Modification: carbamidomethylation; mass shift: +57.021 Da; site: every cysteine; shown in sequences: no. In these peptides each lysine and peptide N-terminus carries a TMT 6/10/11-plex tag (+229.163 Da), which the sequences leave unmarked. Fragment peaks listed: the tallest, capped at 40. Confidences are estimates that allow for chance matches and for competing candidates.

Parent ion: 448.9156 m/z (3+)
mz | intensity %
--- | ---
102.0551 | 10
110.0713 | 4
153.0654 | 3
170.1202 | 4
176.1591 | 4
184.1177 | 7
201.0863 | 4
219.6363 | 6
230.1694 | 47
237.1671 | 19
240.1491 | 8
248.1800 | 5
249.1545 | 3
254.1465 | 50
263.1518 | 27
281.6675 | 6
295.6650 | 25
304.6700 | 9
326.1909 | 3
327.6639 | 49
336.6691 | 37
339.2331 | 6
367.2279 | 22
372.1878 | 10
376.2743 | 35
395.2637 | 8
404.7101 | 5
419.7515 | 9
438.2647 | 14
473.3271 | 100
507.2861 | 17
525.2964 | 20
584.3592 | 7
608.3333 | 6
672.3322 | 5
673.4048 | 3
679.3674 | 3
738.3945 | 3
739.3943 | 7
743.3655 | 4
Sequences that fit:
1. HASM[+15.9949]AEPK (99%)
Share of listed intensity explained: 83%; Cleavages seen: 7 of 7; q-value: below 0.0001; Protein match: Beta-2-microglobulin (B2m, P01887); Species: Mus musculus; Neutral mass: 1343.725 Da; Residues the ladder does not order: none
Ions assigned: y(2) at 473.3271, b(3)-H2O 2+ at 254.1465, b(4)-H2O 2+ at 327.6639, whole tag at 230.1694, b(4) 2+ at 336.6691, y(1) at 376.2743, b(3) 2+ at 263.1518, b(1) at 367.2279, b(3) at 525.2964, y(2) 2+ at 237.1671, b(3)-H2O at 507.2861, b(2) at 438.2647, immonium E at 102.0551, b(5) 2+ at 372.1878, y(3)-H2O at 584.3592, b(1) 2+ at 184.1177, b(2) 2+ at 219.6363, a(1) at 339.2331, b(4)-CH4SO at 608.3333, b(4) at 672.3322, int AE at 201.0863, immonium H at 110.0713, b(5) at 743.3655, y(4) at 673.4048, b(5)-CH4SO at 679.3674

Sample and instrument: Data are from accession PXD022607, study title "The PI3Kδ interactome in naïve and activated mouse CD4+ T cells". Sample source (organism): Mus musculus. Sample conditions: material: CD4+ T cell blasts; extract: streptavidin affinity purification; mixed: p110δ-AviTag vs control pull-down, unstimulated vs TCR-stimulated. Digestion: trypsin. Run on Q Exactive Plus, fragmented with HCD.